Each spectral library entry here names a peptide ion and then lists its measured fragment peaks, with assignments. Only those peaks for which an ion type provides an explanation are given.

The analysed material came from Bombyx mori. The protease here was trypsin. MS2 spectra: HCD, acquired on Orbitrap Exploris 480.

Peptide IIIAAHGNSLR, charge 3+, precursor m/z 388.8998
158.093	12	y1-NH3
175.119	100	y1
199.180	24	a2
227.176	4	b2
271.177	4	y2-NH3
288.201	4	y2
342.182	17	y6++
377.702	4	y7++
413.222	8	y8++
469.762	4	y9++
546.300	20	y5
683.358	8	y6
754.401	7	y7
825.432	11	y8
Conf.: confident, 99%